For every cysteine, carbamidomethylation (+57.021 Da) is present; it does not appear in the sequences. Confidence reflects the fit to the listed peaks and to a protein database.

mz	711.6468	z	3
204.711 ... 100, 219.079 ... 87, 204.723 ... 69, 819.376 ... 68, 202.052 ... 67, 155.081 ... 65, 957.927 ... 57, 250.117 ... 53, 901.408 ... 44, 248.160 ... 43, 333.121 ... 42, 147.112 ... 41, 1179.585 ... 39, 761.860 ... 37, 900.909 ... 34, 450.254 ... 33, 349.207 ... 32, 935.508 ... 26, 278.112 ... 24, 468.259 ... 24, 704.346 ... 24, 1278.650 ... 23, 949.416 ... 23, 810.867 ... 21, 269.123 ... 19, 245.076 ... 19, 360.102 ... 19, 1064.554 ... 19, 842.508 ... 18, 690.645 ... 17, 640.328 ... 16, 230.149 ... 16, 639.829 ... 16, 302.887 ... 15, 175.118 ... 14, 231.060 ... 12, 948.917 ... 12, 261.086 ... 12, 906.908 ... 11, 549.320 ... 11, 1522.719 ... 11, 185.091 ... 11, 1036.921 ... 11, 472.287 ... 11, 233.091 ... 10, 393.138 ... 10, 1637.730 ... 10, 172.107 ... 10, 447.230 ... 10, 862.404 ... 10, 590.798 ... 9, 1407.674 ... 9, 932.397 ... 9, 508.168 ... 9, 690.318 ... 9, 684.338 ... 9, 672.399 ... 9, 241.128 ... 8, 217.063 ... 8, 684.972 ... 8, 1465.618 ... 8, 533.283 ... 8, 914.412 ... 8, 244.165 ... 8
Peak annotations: y1 = 147.112, y2 = 248.160, y3 = 349.207, y4 = 450.254, y5 = 549.320, y8 = 935.508, y8++ = 468.259, y9 = 1064.554, y10 = 1179.585, y11 = 1278.650, y11++ = 639.829, y12 = 1407.674, y12++ = 704.346, y13 = 1522.719, y13++ = 761.860, y14 = 1637.730, y14++ = 819.376, y15++ = 900.909, y16++ = 957.927, b2 = 219.079, b3 = 333.121, y2-H2O = 230.149, y14-NH3++ = 810.867, y16-H2O++ = 948.917, y16-NH3++ = 949.416, b2-CH4SO = 155.081, b3-CH4SO = 269.123, int DD = 231.060, int DE = 245.076, int NY-CO = 250.117, int NY = 278.112, int DDE = 360.102, int NYD = 393.138, int NYDD = 508.168, y11++ 13C = 640.328, y15++ 13C = 901.408
Best hit: AM[Oxidation]NYDDEVDETREVTTTK - confident, 99%
Modified residues: oxidation on M2
Elemental formula: C86H137N23O38S
Mass error: -1.4 ppm
Matched intensity: 68%
Protein: Titin (Ttn, A2ASS6)
Protein positions: 33010-33027
Species: Mus musculus
Measured neutral mass: 2131.919 Da
Residues whose order the peaks leave open: A1-M2, T11-E13

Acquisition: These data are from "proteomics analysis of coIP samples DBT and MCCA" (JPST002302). The sample is from Mus musculus. Experimental condition: genotype: wild type; treatment: anti-DBT antibody pull-down. enzyme=trypsin. Fragmentation was carried out by HCD, with Q Exactive as the instrument.